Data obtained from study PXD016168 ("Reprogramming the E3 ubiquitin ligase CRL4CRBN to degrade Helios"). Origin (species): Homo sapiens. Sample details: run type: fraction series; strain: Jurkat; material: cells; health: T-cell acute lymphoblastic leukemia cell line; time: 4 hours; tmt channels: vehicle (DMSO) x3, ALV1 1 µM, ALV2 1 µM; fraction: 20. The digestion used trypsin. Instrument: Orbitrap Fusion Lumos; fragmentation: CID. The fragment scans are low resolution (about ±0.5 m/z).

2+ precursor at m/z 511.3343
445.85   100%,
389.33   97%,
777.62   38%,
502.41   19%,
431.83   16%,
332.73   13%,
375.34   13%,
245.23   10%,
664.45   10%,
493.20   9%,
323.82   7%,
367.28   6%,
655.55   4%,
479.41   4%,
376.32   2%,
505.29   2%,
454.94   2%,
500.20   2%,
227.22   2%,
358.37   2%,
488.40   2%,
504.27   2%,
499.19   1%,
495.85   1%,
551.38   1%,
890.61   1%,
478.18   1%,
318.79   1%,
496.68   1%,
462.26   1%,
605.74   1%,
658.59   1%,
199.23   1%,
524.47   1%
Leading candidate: (tmt)-HPSLILL
Certainty: weak
Lower-ranked matches: (tmt)-HPSLLLL - weak
These differ only by I and L, which have the same mass.
Neutral mass: 1020.654 Da
Peaks accounted for (top candidate): y2 at 245.23, y3 at 358.37, y6 at 655.55, b1 at 367.28, b4 at 664.45, b4++ at 332.73, b5 at 777.62, b5++ at 389.33, b6 at 890.61, b6++ at 445.85, b4-H2O++ at 323.82, precursor-H2O++ at 502.41